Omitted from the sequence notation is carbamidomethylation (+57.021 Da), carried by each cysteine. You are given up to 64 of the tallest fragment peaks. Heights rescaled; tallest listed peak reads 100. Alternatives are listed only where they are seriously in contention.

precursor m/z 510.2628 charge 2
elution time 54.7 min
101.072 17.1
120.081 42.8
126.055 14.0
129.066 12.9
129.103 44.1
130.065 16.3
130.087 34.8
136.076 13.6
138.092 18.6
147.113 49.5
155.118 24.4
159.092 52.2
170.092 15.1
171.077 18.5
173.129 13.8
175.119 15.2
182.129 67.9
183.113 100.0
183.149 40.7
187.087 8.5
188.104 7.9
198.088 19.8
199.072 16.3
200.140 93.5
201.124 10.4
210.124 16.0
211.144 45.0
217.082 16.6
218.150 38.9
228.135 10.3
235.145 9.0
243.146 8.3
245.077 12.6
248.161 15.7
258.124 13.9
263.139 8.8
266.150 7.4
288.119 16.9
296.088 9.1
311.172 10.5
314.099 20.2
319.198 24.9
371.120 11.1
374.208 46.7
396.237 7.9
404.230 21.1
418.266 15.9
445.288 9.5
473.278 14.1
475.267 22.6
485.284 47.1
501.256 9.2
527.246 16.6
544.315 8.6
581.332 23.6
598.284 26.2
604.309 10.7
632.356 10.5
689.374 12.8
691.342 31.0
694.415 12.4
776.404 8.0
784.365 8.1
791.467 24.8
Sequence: QSLSEAWAK
Conf.: 0.99
Molecular formula: C45H70N12O15; Precursor mass error: +2.6 ppm; Explained intensity: 38%; Source protein: Photosystem II CP47 reaction center protein (psbB, P56777); Position in protein: 296-304; Specificity: one end was not made by the enzyme; Order not shown by the fragments: Q1-L3
Labelled peaks:
101.072,a1
129.103,y1-H2O
130.087,y1-NH3
147.113,y1
159.092,imm. W
188.104,a2
198.088,b2-H2O
199.072,b2-NH3
200.140,y2-H2O
201.124,y2-NH3
218.150,y2
288.119,internal SEA
311.172,b3-H2O
404.230,y3
475.267,y4
501.256,precursor-H2O++
527.246,b5-H2O
598.284,b6-H2O
604.309,y5
691.342,y6
784.365,b7-H2O

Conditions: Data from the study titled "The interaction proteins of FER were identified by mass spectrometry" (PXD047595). organism=Arabidopsis thaliana. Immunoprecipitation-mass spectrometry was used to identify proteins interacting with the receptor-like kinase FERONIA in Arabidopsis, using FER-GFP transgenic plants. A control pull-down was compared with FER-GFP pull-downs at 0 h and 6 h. Sample conditions: genotype: FER-GFP transgenic; treatment: FER-GFP pull-down. Digestion: trypsin. Acquisition details: instrument Q Exactive Plus, fragmentation HCD.